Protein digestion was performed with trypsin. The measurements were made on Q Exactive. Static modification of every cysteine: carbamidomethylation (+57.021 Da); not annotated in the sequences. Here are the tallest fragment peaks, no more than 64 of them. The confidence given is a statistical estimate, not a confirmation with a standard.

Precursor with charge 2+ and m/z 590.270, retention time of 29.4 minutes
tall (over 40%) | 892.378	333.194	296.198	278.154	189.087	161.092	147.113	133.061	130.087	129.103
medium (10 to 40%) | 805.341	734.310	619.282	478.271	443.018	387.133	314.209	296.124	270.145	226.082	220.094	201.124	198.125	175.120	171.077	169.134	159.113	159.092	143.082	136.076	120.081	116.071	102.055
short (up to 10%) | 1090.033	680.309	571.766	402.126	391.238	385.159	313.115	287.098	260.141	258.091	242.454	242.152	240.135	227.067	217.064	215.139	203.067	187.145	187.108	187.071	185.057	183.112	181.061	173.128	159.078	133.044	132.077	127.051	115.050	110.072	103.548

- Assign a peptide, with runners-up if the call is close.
  #1 TSVSADGNDWK [0.99]

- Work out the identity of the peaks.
  147.113 y1 | 333.194 y2 | 619.282 y5 | 734.310 y6 | 805.341 y7 | 892.378 y8 | 189.087 b2 | 129.103 y1-H2O | 130.087 y1-NH3 | 171.077 b2-H2O | 270.145 b3-H2O | 161.092 a2 | 287.098 int DGN | 402.126 int DGND | 159.092 immonium W

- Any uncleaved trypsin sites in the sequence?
  Zero.

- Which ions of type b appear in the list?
  b2.

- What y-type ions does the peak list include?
  y1, y2, y5, y6, y7 and y8.

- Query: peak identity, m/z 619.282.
  m/z 619.282, ion y5, the last 5 residues (GNDWK), charge 1+.